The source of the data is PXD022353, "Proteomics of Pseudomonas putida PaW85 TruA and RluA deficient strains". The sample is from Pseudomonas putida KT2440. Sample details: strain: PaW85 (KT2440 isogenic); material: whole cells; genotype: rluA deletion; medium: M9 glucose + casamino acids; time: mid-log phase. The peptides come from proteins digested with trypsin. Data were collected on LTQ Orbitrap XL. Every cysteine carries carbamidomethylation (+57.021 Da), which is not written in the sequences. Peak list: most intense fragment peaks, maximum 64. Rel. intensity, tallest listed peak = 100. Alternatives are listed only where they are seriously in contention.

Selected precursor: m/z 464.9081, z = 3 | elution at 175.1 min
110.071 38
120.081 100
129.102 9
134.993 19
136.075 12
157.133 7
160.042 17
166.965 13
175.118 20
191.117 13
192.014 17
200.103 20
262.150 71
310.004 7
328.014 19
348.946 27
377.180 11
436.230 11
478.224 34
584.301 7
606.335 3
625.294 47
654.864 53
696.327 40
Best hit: AQVGDLLAFTDSR
How sure: firm, 99%
Could also be: n/a
Elemental formula: C60H97N17O21
Precursor mass error: -1.5 ppm
Bond coverage: 8 of 12
Neutral mass: 1391.702 Da
Stretches of unproven order: A1-Q2, V3-L6
Annotated peaks:
120.08: imm(F)
175.12: y1+
200.10: b2+
262.15: y2+
377.18: y3+
478.22: y4+
584.30: b6+
625.29: y5+
696.33: y6+